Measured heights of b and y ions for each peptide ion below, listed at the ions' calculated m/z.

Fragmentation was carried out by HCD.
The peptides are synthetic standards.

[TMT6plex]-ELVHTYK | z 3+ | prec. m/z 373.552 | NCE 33
147.1128;31 y1
274.6450;26 y4++
310.1761;11 y2
354.7157;37 b4++
359.2128;83 b1
405.2396;22 b5++
411.2238;18 y3
472.2969;100 b2
486.7712;14 b6++
548.2827;13 y4
571.3653;89 b3

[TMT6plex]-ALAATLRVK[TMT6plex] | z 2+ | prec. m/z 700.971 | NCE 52
301.2073;100 b1
376.2757;42 y1
414.2914;55 b2
475.3441;22 y2
485.3285;55 b3
556.3656;35 b4
631.4453;3 y3
657.4133;18 b5
770.4974;6 b6
926.5984;4 b7

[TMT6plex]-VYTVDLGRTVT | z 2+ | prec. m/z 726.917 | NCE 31
219.1339;2 y2
329.2386;29 b1
492.3019;11 b2
533.3042;5 y5
562.8010;2 y10++
567.3295;20 b8++
593.3496;10 b3
617.8533;14 b9++
646.3882;88 y6
667.3875;21 b10++
692.4180;8 b4
761.4152;7 y7
807.4450;100 b5
860.4836;6 y8
920.5291;9 b6
961.5313;11 y9
977.5505;8 b7
1124.5946;45 y10
1234.6993;2 b9

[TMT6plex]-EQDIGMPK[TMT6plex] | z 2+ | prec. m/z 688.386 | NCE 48
359.2128;35 b1
376.2757;16 y1
473.3285;71 y2
487.2714;19 b2
602.2983;100 b3
604.3690;3 y3
661.3904;6 y4
715.3824;14 b4
772.4039;33 b5
774.4745;4 y5
903.4443;4 b6

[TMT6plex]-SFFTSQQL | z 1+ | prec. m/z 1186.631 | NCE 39
132.1019;2 y1
317.2022;93 b1
464.2707;100 b2
611.3391;80 b3
712.3867;44 b4
799.4188;25 b5
927.4774;18 b6

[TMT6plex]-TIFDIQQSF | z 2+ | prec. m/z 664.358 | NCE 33
166.0863;16 y1
253.1183;16 y2
331.2179;3 b1
381.1768;5 y3
444.3019;10 b2
509.2354;1 y4
591.3704;10 b3
706.3973;100 b4
819.4814;50 b5
947.5400;40 b6
1075.5985;9 b7

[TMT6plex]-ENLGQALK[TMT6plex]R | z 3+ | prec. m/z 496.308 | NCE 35
175.1190;100 y1
266.6920;5 y2++
323.2341;8 y3++
358.7527;11 y4++
359.2128;27 b1
422.7820;5 y5++
451.2927;19 y6++
473.2557;77 b2
507.8347;15 y7++
532.3768;4 y2
564.8561;51 y8++
586.3398;33 b3
643.3613;39 b4
645.4609;2 y3
656.9031;64 b8++
716.4980;3 y4
771.4199;19 b5
842.4570;14 b6
844.5566;2 y5
901.5781;7 y6
955.5410;6 b7
1014.6621;2 y7

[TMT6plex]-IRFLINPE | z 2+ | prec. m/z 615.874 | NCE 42
148.0604;3 y1
245.1132;100 y2
343.2543;9 b1
359.1561;4 y3
380.2576;21 b4++
436.7996;10 b5++
493.8211;27 b6++
499.3554;10 b2
542.3475;4 b7++
646.4238;7 b3
759.5079;16 b4
872.5919;8 b5
888.4938;1 y7
986.6348;17 b6

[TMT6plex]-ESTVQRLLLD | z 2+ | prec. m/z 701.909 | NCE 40
247.1288;18 y2
359.2128;45 b1
360.2129;5 y3
446.2448;20 b2
465.7639;100 b6++
522.3060;42 b7++
522.8060;14 y9++
547.2925;64 b3
578.8480;72 b8++
629.3981;9 y5
635.3900;42 b9++
646.3609;91 b4
757.4567;6 y6
774.4195;32 b5
856.5251;7 y7
930.5206;4 b6
957.5728;10 y8
1044.6047;38 y9
1156.6887;4 b8

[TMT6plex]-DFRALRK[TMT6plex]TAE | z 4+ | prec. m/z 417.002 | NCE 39
148.0604;10 y1
219.0975;4 y2
324.6870;5 b3++
345.1971;100 b1
360.2055;3 b4++
391.9137;3 y8+++
416.7476;3 b5++
417.2558;15 y5++
440.9365;58 y9+++
473.7978;6 y6++
492.2656;2 b2
494.7981;2 b6++
509.3163;19 y7++
677.4031;1 y4

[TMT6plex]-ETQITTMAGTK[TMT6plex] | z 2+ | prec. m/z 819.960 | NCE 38
359.2128;73 b1
376.2757;55 y1
460.2605;40 b2
534.3448;54 y3
588.3190;100 b3
605.3820;45 y4
701.4031;46 b4
736.4225;25 y5
802.4508;27 b5
837.4702;24 y6
903.4985;22 b6
938.5178;40 y7
1034.5389;14 b7
1051.6019;15 y8
1105.5760;11 b8
1162.5975;7 b9
1179.6605;7 y9
1263.6453;4 b10
1280.7081;8 y10

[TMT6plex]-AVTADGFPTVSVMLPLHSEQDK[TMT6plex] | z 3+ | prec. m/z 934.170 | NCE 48
301.2073;38 b1
376.2757;16 y1
400.2757;39 b2
486.7510;3 y6++
501.3234;30 b3
572.3605;18 b4
619.3613;13 y3
687.3875;58 b5
744.4089;100 b6
748.4039;10 y4
835.4359;24 y5
891.4774;83 b7
972.4948;7 y6
1085.5789;2 y7
1089.5778;4 b9
1182.6316;5 y8
1188.6462;1 b10